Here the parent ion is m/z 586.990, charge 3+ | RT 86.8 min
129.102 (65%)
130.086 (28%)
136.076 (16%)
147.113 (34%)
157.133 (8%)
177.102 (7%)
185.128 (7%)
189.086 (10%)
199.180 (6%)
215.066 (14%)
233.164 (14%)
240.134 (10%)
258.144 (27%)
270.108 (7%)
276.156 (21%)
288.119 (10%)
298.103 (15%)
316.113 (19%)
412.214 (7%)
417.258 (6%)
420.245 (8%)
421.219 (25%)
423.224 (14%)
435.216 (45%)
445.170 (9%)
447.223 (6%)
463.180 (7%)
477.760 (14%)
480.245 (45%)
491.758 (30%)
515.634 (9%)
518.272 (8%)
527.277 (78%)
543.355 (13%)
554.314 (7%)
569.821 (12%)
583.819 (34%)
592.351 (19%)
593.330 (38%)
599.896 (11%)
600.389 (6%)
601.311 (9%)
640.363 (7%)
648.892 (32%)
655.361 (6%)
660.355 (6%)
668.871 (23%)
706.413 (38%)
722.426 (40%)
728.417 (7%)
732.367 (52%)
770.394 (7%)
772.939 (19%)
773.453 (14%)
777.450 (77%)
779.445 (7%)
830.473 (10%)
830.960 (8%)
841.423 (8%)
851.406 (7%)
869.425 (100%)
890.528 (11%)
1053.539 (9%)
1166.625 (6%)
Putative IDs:
1) [+42.0106]-GDTFIRHIALLGFEK, 99%
Modifications: acetylation on the N-terminus | Molecular formula: C82H127N21O22 | Calculated mass: 1757.9465 Da | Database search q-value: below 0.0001 | From protein: Neutrophil cytosol factor 1 (Ncf1, Q09014) | Residues: 2-16 | Organism: Mus musculus
Matched peaks: {"869.425": "b7", "527.277": "b9(2+)", "777.450": "y7", "129.102": "y1-18", "732.367": "b6", "480.245": "y4", "435.216": "b7(2+)", "722.426": "y12(2+)", "706.413": "y6", "593.330": "y5", "147.113": "y1", "583.819": "b10(2+)", "648.892": "y11(2+)", "491.758": "b8(2+)", "130.086": "y1-17", "258.144": "y2-18", "668.871": "b12(2+)", "276.156": "y2", "592.351": "y10(2+)", "316.113": "b3", "298.103": "b3-18", "215.066": "b2", "423.224": "y3", "890.528": "y8", "288.119": "a3", "1053.539": "b9", "515.634": "y13(3+)", "445.170": "b4-18", "157.133": "int(IA-28)", "518.272": "b9-18(2+)", "185.128": "int(IA)", "640.363": "b11(2+)", "463.180": "b4", "447.223": "int(LGFE)", "1166.625": "b10", "660.355": "b12-17(2+)", "417.258": "int(FIR)"}

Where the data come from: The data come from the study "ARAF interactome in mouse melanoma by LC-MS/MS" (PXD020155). Organism(s): Mus musculus. Conditions of this sample: strain: NRAS-mutated mouse melanoma cells; material: cultured melanoma cells; medium: HAM F-12 with 10% fetal bovine serum; extract: anti-ARAF immunoprecipitation, on-bead tryptic digest. The sample was digested using trypsin. The spectra come from Q Exactive HF-X, and fragmentation was by HCD.